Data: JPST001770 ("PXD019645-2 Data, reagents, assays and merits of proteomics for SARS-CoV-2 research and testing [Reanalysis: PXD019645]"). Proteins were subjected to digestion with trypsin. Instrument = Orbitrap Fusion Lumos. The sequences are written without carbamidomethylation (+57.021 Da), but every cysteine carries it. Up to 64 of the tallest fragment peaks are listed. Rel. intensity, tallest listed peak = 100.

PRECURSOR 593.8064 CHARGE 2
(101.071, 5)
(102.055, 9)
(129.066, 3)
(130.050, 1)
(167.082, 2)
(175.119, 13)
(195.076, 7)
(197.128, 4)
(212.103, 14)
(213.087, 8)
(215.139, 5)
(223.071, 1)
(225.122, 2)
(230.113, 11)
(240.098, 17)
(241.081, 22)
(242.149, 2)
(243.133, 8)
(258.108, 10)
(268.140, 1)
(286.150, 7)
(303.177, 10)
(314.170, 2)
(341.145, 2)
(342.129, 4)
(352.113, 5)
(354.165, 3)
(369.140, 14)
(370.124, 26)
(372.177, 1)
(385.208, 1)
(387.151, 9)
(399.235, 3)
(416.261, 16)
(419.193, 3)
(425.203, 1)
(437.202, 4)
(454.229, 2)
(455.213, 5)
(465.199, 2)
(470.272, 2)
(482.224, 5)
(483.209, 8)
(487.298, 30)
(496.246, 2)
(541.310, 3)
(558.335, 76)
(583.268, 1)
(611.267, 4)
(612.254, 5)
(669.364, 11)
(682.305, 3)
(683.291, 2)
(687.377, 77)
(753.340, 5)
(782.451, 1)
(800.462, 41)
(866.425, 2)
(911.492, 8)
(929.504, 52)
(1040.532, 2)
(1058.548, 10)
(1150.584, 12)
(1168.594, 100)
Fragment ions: 175.12 -> y1 +R | 303.18 -> y2 +Q | 416.26 -> y3 +L | 487.30 -> y4 +A | 558.34 -> y5 +A | 687.38 -> y6 +E | 800.46 -> y7 +L | 929.50 -> y8 +E | 1058.55 -> y9 +E | 258.11 -> b2 +QE | 387.15 -> b3 +E | 286.15 -> y2-NH3 | 399.24 -> y3-NH3 | 470.27 -> y4-NH3 | 541.31 -> y5-NH3 | 669.36 -> y6-H2O | 782.45 -> y7-H2O | 911.49 -> y8-H2O | 1040.53 -> y9-H2O | 240.10 -> b2-H2O | 241.08 -> b2-NH3 | 369.14 -> b3-H2O | 370.12 -> b3-NH3 | 482.22 -> b4-H2O | 483.21 -> b4-NH3 | 611.27 -> b5-H2O | 612.25 -> b5-NH3 | 682.31 -> b6-H2O | 683.29 -> b6-NH3 | 753.34 -> b7-H2O | 866.43 -> b8-H2O | 101.07 -> a1 | 230.11 -> a2 | 215.14 -> int(EL-CO) | 225.12 -> int(EL-H2O) | 242.15 -> int(LQ) | 243.13 -> int(EL) | 314.17 -> int(LEA) | 354.17 -> int(EEL-H2O) | 372.18 -> int(EEL) | 385.21 -> int(LEAA) | 102.06 -> imm(E)
Candidate peptides:
  QEELEAALQR (confident)
Molecular formula: C49H83N15O19
Monoisotopic mass: 1185.5990 Da
Precursor error: -0.6 ppm
Explained intensity: 75%
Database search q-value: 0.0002
Precursor neutral mass: 1185.598 Da
Order not shown by the fragments: none